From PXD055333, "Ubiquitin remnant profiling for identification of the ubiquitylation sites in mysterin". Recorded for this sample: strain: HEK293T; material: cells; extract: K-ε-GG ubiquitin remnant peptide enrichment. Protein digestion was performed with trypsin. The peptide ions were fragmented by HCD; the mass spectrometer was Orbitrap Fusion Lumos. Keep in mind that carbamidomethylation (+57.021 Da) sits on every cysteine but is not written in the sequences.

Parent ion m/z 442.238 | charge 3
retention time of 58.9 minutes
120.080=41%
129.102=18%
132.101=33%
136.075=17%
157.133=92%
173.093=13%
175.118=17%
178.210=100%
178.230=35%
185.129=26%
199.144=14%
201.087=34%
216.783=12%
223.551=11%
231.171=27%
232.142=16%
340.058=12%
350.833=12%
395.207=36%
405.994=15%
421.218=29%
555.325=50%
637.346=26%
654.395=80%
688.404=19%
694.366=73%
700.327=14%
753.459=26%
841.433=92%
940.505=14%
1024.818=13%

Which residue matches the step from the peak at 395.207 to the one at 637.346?
Observed difference: 242.139. Matching residue: lysine (K) with a diglycine remnant of ubiquitin. Residue mass: 242.138.

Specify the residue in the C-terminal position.
Residue: arginine (R).

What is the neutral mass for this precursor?
That works out to 1323.692 Da: (m/z − 1.00728) × 3.

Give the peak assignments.
175.118 -> y1 | 232.142 -> y2 | 395.207 -> y3 | 637.346 -> y4 | 694.366 -> y5 | 841.433 -> y6 | 421.218 -> y6^2 | 940.505 -> y7 | 185.129 -> b2 | 157.133 -> a2 | 173.093 -> internal EA-CO | 201.087 -> internal EA | 120.080 -> imm(F) | 136.075 -> imm(Y)

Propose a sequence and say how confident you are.
ALEAVFGK(gg)YGR - 0.99

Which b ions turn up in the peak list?
b2.